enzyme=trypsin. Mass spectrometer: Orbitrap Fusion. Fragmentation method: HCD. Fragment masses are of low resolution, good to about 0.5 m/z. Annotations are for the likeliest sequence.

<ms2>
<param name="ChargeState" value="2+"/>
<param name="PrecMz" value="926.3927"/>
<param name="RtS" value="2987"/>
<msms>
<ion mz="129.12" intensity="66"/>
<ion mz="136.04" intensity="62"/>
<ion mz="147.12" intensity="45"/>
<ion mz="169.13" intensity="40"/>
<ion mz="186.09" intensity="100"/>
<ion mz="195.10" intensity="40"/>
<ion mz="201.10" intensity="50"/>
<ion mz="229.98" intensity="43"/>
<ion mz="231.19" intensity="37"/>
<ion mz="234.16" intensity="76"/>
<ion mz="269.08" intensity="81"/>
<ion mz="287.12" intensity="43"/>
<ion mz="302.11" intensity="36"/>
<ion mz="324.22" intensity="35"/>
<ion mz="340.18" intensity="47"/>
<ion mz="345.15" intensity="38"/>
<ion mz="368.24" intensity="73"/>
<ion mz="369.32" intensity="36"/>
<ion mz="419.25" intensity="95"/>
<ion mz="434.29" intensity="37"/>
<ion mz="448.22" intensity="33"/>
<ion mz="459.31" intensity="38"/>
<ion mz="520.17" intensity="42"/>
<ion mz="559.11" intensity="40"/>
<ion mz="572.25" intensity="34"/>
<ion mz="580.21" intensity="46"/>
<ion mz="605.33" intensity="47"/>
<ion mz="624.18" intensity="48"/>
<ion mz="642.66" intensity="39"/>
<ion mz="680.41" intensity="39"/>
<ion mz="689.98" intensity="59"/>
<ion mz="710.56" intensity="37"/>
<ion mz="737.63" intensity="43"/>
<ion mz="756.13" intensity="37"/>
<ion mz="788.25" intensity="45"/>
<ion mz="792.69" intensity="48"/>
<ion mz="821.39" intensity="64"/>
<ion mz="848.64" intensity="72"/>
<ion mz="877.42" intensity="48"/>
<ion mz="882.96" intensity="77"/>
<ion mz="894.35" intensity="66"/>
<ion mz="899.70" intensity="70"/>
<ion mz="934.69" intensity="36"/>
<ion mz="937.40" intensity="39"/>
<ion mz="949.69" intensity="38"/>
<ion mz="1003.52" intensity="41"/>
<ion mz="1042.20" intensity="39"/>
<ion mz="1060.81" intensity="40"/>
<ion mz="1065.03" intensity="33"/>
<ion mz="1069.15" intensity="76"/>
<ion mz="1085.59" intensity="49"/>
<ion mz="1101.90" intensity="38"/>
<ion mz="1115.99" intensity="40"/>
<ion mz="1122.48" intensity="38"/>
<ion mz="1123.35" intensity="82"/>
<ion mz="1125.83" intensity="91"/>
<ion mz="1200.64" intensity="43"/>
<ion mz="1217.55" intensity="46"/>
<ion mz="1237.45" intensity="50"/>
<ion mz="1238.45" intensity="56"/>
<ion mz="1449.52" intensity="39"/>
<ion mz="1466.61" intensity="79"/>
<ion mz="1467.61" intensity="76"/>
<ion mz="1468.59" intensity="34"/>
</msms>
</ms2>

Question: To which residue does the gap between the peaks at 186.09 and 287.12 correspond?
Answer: Gap: 101.03 | Match: threonine (T) | Residue mass: 101.05

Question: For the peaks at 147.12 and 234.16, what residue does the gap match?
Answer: The interval measures 87.04 and matches serine (S), residue mass 87.03.

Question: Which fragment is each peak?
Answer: 129.12 is y1-H2O; 147.12 is y1; 186.09 is b2; 234.16 is y2; 287.12 is b3; 368.24 is b4-H2O; 419.25 is y4; 605.33 is y5; 821.39 is y7; 1122.48 is y9; 1237.45 is y10; 1466.61 is y12; 1467.61 is y12 isotope

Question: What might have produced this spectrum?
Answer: GQTVNDDWDTDWGQSK (prob. 0.99)